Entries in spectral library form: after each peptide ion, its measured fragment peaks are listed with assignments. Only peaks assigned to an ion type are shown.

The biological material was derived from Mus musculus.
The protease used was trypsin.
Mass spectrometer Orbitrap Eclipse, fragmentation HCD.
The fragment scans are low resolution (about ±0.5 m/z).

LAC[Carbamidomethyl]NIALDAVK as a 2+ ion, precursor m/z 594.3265
616.46 (rel. int. 100) [y6]
1003.55 (rel. int. 73) [y9]
729.50 (rel. int. 70) [y7]
843.66 (rel. int. 67) [y8]
545.25 (rel. int. 46) [y5]
431.23 (rel. int. 42) [a4]
459.35 (rel. int. 42) [b4]
185.16 (rel. int. 37) [b2]
502.24 (rel. int. 35) [y9++]
1074.55 (rel. int. 33) [y10]
228.23 (rel. int. 27) [y2-H2O]
345.16 (rel. int. 21) [b3]
585.29 (rel. int. 20) [p-H2O++]
643.32 (rel. int. 17) [b6]
826.46 (rel. int. 17) [y8-NH3]
Confidence: confident